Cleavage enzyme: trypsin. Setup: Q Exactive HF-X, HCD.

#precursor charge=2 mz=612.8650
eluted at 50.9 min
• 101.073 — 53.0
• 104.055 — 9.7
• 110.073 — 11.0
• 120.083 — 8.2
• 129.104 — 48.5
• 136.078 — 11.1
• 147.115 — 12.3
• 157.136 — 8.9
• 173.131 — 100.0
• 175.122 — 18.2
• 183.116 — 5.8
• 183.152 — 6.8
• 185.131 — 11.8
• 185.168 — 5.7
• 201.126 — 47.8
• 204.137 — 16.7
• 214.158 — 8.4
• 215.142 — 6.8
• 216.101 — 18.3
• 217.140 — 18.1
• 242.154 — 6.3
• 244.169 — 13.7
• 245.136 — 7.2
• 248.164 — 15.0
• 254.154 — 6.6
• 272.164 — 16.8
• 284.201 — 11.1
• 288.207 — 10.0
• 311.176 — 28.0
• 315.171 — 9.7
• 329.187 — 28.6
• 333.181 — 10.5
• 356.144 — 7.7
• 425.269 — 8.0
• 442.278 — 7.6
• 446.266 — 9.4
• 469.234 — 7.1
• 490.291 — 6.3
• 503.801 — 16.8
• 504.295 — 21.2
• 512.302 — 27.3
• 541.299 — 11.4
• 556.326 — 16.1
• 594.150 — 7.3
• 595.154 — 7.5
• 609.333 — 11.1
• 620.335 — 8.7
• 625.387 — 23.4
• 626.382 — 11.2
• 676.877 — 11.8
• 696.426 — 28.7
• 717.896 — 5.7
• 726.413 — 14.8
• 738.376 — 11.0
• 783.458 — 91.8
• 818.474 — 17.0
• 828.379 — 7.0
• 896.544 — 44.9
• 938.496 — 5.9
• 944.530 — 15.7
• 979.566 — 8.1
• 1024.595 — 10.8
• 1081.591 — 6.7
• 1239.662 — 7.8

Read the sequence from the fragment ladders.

At charge 2+, a precursor m/z of 612.8650 gives a neutral mass of 1223.715 Da.

Starting from water plus a proton (19.018), the y series reads from the C-terminus:
y1 175.122: +156.104 = R
y2 288.207: +113.085 = L/I
y3 425.269: +137.062 = H
y4 512.302: +87.033 = S
y5 625.387: +113.085 = L/I
y6 696.426: +71.039 = A
y7 783.458: +87.032 = S
y8 896.544: +113.086 = L/I
MH+ exceeds the last y ion by 328.18, corresponding to an unresolved gap

From a start of one proton (1.007), the b ions read from the N-terminal end:
b2 201.126: +200.119 = a gap that could be L/I + S, or T + V
b3 329.187: +128.061 = Q

So far the sequence reads <200.119>QLSALSHLR, with masses in place of the unread parts. Leu and Ile weigh the same, so both are written L.

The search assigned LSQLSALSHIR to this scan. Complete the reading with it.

200.119 Da is LS, whose residues add up to 200.116.
Whole peptide: calculated 1223.699 Da, measured 1223.715.

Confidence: 99%
Ions assigned: {"a(2)": 173.131, "y(7)": 783.458, "immonium Q": 101.073, "b(2)": 201.126, "y(8)": 896.544, "y(6)": 696.426, "b(3)": 329.187, "b(3)-H2O": 311.176, "y(4)": 512.302, "y(5)": 625.387, "y(9)-NH3++": 504.295, "SQ internal": 216.101, "y(1)": 175.122, "LSA internal": 272.164, "y(9)-H2O++": 503.801, "y(10)++": 556.326, "AL internal": 185.131, "immonium H": 110.073, "y(2)": 288.207, "AL-CO internal": 157.136, "QL-CO internal": 214.158, "y(3)": 425.269, "LSA-H2O internal": 254.154, "QL internal": 242.154, "b(2)-H2O": 183.116}